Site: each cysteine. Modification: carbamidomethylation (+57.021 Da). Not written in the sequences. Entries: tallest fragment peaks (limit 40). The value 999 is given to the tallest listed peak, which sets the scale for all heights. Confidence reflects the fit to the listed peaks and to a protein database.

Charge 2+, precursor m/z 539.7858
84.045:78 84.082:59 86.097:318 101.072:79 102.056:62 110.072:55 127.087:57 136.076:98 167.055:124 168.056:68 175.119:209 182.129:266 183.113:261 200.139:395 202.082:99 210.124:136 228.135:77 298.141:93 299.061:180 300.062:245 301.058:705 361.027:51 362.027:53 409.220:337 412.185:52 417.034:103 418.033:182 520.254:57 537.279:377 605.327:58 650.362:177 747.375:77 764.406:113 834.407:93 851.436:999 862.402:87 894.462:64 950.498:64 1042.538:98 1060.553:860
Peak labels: y1 = 175.119, y3 = 409.220, y4 = 537.279, y5 = 650.362, y6 = 764.406, y7 = 851.436, y8 = 950.498, b2 = 228.135, y4-NH3 = 520.254, y6-NH3 = 747.375, y7-NH3 = 834.407, b2-H2O = 210.124, b3-NH3 = 298.141, b4-NH3 = 412.185, a1 = 101.072, a2 = 200.139, internal SN = 202.082, imm(Q-NH3) = 84.045, imm(L/I) = 86.097
Best hit: QVSNLQSFR 0.99
Modified residues: none
Molecular formula: C46H75N15O15
Calculated monoisotopic mass: 1077.5567 Da
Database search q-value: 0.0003

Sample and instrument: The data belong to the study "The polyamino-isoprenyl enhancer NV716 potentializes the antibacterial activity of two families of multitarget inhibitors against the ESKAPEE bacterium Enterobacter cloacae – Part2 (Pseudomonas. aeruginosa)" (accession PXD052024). The sample under study is from Pseudomonas aeruginosa BWHPSA046. Sample details: strain: PAO1; material: total cell lysate; extract: streptavidin enrichment of desthiobiotin-clicked proteins. Proteins were proteolysed with trypsin. The instrument in this experiment was Q Exactive Plus. Fragment m/z values are singly charged equivalents where a charge could be assigned, and as recorded otherwise.